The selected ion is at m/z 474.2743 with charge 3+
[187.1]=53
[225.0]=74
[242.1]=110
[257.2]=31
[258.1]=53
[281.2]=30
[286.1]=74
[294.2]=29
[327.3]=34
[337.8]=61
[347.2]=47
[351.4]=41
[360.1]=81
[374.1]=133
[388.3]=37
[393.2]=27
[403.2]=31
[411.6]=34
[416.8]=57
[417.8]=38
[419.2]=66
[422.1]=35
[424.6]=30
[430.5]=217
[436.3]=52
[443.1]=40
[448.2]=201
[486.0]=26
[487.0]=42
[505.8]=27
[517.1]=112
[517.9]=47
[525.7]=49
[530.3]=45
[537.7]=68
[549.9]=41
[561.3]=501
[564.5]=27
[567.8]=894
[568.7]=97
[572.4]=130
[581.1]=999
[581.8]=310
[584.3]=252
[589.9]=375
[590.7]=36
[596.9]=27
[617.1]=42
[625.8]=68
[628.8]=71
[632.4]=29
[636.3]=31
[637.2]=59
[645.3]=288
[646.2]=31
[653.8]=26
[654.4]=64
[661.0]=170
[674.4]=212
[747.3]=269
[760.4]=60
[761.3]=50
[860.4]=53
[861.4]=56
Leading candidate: RAVQEYIITSIK (99%)
Modifications: none | Elemental formula: C64H109N17O19 | Monoisotopic mass: 1419.8086 Da | Mass error: -5.3 ppm | Share of listed intensity explained: 45% | Bonds covered: 7 of 11 | Measured neutral mass: 1419.801 Da
Labelled peaks: {"347.2": "y3", "448.2": "y4", "561.3": "y5", "674.4": "y6", "337.8": "y6 2+", "419.2": "y7 2+", "327.3": "b3", "584.3": "b5", "747.3": "b6", "374.1": "b6 2+", "860.4": "b7", "430.5": "b7 2+", "537.7": "b9 2+", "581.1": "b10 2+", "242.1": "y2-H2O", "572.4": "b10-H2O 2+"}

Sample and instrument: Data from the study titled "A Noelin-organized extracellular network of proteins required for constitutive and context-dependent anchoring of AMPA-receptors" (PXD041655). Organisms in this study: Mus musculus and Rattus norvegicus. The sample: method: Orbitrap Elite, nanoLC-MS/MS, CID top-10, positive; genotype: wild type; treatment: affinity purification with anti-His-tag antibody. Digestion of the proteins employed trypsin. Peptides were fragmented with CID. Fragment m/z values are accurate only to about 0.5.